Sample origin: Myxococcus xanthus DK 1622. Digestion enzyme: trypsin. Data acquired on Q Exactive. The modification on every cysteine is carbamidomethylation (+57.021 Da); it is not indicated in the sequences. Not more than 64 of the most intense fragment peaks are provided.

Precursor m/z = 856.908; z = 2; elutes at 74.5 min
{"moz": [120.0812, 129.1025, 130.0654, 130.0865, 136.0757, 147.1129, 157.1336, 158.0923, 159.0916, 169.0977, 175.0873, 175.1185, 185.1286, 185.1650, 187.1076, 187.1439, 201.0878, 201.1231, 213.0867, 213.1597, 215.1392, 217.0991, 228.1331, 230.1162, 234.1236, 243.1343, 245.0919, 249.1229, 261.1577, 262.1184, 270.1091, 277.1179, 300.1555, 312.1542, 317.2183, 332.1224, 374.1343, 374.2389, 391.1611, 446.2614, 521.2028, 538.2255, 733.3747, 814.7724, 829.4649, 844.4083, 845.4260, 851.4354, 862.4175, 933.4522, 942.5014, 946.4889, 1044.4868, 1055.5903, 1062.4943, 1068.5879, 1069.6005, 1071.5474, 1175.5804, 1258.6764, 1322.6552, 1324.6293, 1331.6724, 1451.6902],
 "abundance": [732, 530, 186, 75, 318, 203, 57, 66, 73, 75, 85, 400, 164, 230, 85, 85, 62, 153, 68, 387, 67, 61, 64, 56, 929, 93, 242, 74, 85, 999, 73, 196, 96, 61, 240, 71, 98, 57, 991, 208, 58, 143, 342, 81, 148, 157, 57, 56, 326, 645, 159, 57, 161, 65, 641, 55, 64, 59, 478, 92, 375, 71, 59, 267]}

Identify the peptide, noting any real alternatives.
NFEFLEAESAEEGLK
Estimated confidence: almost certain, 99%

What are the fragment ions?
262.12 (b2), 391.16 (b3), 234.12 (a2), 120.08 (Imm-F), 933.45 (y9), 1062.49 (y10), 129.10 (y1-H2O), 1175.58 (y11), 1322.66 (y12), 733.37 (y7), 862.42 (y8), 1451.69 (y13), 245.09 (b2-NH3), 317.22 (y3), 446.26 (y4), 147.11 (y1), 277.12 (int FE), 1044.49 (y10-H2O), 844.41 (y8-H2O), 538.23 (b4), 374.13 (b3-NH3), 300.16 (int EGL), 243.13 (int LE), 261.16 (int FL), 130.09 (y1-NH3), 249.12 (int FE-CO), 215.14 (int LE-CO), 201.09 (int EA), 521.20 (b4-NH3)